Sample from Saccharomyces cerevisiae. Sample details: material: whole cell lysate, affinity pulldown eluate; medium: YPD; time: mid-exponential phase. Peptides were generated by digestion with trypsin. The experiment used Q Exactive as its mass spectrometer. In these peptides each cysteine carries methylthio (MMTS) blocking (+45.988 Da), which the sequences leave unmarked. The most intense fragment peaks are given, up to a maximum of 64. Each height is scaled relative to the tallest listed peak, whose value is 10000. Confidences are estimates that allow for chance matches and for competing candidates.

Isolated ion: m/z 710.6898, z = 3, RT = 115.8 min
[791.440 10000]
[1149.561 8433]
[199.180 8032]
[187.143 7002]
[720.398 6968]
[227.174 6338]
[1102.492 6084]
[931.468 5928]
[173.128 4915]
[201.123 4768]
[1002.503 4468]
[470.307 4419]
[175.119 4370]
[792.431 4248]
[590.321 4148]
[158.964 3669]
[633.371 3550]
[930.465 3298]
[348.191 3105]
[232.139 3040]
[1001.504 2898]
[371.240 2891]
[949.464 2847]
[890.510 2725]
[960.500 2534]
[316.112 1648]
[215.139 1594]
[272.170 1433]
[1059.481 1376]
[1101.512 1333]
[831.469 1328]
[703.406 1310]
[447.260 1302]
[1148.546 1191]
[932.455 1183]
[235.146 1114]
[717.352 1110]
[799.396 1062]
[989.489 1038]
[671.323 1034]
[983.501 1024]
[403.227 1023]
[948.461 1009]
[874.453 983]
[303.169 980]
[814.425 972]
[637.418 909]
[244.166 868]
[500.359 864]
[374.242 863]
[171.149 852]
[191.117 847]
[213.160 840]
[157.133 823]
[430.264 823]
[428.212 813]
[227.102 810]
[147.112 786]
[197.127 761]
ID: IAQSQTM(+15.99)AETYVASYVVPR
Reliability: 90%
Protein match: Proteasome component ECM29 (ECM29, P38737) | Position in protein: 773-791 | Species: Saccharomyces cerevisiae | Precursor neutral mass: 2129.048 Da | Order not fixed by the main ion series: I1-Y11
Matched peaks: 157.133 a2 | 175.119 y1 | 272.170 y2 | 371.240 y3 | 470.307 y4 | 633.371 y5 | 720.398 y6 | 791.440 y7 | 890.510 y8 | 1059.481 b10-H2O